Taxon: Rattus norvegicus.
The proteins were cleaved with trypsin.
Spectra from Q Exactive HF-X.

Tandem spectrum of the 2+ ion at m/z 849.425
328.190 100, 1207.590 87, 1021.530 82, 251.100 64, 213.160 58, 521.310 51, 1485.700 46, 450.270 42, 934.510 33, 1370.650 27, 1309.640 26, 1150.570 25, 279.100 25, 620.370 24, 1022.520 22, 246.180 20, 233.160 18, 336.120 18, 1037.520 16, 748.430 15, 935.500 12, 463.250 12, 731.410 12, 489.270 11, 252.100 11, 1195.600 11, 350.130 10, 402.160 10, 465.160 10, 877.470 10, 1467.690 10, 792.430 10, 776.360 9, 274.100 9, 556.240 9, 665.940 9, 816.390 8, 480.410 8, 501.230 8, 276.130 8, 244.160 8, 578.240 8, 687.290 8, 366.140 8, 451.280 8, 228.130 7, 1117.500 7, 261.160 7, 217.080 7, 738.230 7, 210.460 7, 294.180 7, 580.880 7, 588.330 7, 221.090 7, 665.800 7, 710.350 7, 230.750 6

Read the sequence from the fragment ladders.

Given a precursor m/z of 849.425 and a charge of 2+, the neutral mass equals 1696.835 Da.

y ladder, read from the C-terminal end, beginning with water plus a proton (19.018):
y2 246.180: +227.162 = possibly K + V (order not shown)
y4 450.270: +204.090 = possibly F + G (order not shown)
y5 521.310: +71.040 = A
y6 620.370: +99.060 = V
y7 748.430: +128.060 = Q
y8 877.470: +129.040 = E
y9 934.510: +57.040 = G
y10 1021.530: +87.020 = S
y11 1150.570: +129.040 = E
y12 1207.590: +57.020 = G
y13 1370.650: +163.060 = Y
From the last y ion up to MH+: 327.19 = a gap, not read here

From the N-terminus, the b series, with one proton (1.007) as its origin:
b2 213.160: +212.153 = possibly L/I + V (order not shown)
b3 328.190: +115.030 = D

Reading, N- to C-terminus: [212.153]DYGESGEQVA[204.090][227.162] (unresolved stretches are given as masses).

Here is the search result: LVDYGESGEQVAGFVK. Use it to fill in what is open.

LV accounts for the 212.153 gap (calc. 212.152).
GF accounts for the 204.090 gap (calc. 204.090).
VK accounts for the 227.162 gap (calc. 227.163).
The whole peptide comes to 1696.831 Da, against 1696.835 measured.

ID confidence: near certain
Peak identities: 328.190 b3+, 1207.590 y12+, 1021.530 y10+, 213.160 b2+, 521.310 y5+, 1485.700 y14+, 450.270 y4+, 934.510 y9+, 1370.650 y13+, 1150.570 y11+, 620.370 y6+, 246.180 y2+, 336.120 int. DYG, 748.430 y7+, 731.410 y7-NH3+, 402.160 int. SGEQ, 465.160 int. DYGE, 877.470 y8+, 1467.690 y14-H2O+, 274.100 int. GES, 217.080 int. ES, 221.090 int. YG